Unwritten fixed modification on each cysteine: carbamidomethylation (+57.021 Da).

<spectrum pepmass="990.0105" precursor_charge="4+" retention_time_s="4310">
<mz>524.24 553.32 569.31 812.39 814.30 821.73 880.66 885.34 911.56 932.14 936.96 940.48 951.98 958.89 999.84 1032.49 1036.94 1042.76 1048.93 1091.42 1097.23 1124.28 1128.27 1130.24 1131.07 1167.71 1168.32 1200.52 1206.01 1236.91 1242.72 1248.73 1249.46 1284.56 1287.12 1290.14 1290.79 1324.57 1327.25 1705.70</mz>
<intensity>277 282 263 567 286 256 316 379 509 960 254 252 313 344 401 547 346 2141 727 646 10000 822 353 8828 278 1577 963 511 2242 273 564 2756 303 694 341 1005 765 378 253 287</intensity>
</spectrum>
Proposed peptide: VNQNLVYESGSLNFSKLEIQSQVDSQHVGHSVLTAK with an M+1 precursor
Certainty: moderate
Alternative assignments: VNQNLVYESGSLNFSKLEIQ[Deamidated]SQVDSQHVGHSVLTAK, very low; VNQNLVYESGSLNFSKLEIQSQ[Deamidated]VDSQHVGHSVLTAK, very low; VNQNLVYESGSLN[Deamidated]FSKLEIQSQVDSQHVGHSVLTAK, very low
From protein: Apolipoprotein B-100 (APOB, P04114); Position in protein: 2970-3005
Matched peaks (best match):
  569.31 b5+
  812.39 y8+
  911.56 y9+
  999.84 y28+++
  1042.76 y29+++
  1097.23 y30+++
  1130.24 y31+++
  1206.01 y33+++
  1248.73 y34+++
  1290.14 b23++

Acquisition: Species sampled: Homo sapiens. Recorded for this sample: material: blood plasma, immunodepleted of 14 abundant proteins. Proteolysis was carried out with trypsin. The spectra come from LTQ Orbitrap Elite, and fragmentation was by CID. Fragment m/z values are accurate only to about 0.5.